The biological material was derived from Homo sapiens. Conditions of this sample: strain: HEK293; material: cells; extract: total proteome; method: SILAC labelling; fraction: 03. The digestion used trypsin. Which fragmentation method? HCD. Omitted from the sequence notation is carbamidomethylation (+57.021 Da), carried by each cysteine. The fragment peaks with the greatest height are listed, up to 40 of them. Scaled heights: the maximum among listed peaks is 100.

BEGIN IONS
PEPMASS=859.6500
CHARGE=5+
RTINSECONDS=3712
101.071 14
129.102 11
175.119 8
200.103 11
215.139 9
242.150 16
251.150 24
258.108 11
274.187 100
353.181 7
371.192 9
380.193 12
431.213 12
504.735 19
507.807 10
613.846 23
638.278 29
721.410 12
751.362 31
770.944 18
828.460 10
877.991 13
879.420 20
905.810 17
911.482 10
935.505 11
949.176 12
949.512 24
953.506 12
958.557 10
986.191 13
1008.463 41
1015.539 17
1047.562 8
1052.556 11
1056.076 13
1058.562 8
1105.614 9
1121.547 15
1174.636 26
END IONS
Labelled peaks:
y1 +R	175.119
y2 +V	274.187
y9(2+)	507.807
y11(2+) +PD	613.846
y13(2+) +SK	721.410
y14(2+) +V	770.944
y15(2+) +D	828.460
y16(2+) +V	877.991
y17(2+) +D	935.505
y19(2+) +QI	1056.076
y20(2+) +V	1105.614
y24(3+)	911.482
y25(3+) +I	949.176
y27(3+) +AQ	1015.539
b2 +LH	251.150
b3 +E	380.193
b5 +EE	638.278
b6 +I	751.362
b7 +Q	879.420
b8 +E	1008.463
b8(2+)	504.735
b9 +L	1121.547
y19-NH3(2+)	1047.562
b7-H2O(2+)	431.213
QA internal	200.103
LT internal	215.139
IQ internal	242.150
QE internal	258.108
EIQ-H2O internal	353.181
EIQ internal	371.192
immonium Q	101.071
y25(3+)+i	949.512
Proposed peptides:
- LHEEEIQELQAQIQEQHVQIDVDVSKPDLTAALRDVR with an M+1 precursor (confidence 90%)
Formula: C184H302N54O64
Cleavages seen: 21 of 36
Species: Homo sapiens
Measured neutral mass: 4293.214 Da (M+1 peak)
Residues the ladder does not order: L1-H2, A11-Q12, Q14-H17, Q19-I20, S25-K26, P27-D28, L29-D35